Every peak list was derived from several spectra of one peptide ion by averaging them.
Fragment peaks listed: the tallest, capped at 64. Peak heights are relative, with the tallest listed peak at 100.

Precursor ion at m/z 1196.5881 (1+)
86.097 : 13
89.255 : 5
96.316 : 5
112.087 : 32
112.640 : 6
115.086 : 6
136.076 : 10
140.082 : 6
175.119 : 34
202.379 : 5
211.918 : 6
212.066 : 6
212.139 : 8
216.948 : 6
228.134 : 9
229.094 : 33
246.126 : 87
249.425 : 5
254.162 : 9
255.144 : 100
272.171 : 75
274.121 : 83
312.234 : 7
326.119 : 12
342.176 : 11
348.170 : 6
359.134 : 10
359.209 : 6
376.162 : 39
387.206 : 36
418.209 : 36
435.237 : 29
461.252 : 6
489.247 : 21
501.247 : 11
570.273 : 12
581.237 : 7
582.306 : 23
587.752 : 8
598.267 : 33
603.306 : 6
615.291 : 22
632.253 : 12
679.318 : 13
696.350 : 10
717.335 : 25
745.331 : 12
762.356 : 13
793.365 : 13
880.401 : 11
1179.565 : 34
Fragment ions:
- 86.097: Imm-L/I
- 112.087: Imm-R-NH3
- 136.076: Imm-Y
- 175.119: y1
- 228.134: int. LN
- 229.094: int. NN
- 246.126: a2
- 254.162: y2-H2O
- 272.171: y2
- 274.121: b2
- 342.176: int. LNN
- 359.209: a3
- 376.162: int. NNF
- 387.206: b3
- 435.237: y3
- 489.247: int. LNNF
- 501.247: b4
- 582.306: y4
- 598.267: b5-NH3
- 615.291: b5
- 679.318: y5-NH3
- 696.350: y5
- 745.331: b6-NH3
- 762.356: b6
- 793.365: y6-NH3
- 1179.565: prec-NH3
Peptide matches:
  C[Carbamidomethyl]LLNNFYPR [near certain]
Modifications: carbamidomethylation on C1; Matched intensity: 69%; Cleavages seen: 7 of 8

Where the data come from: Fragmentation by HCD.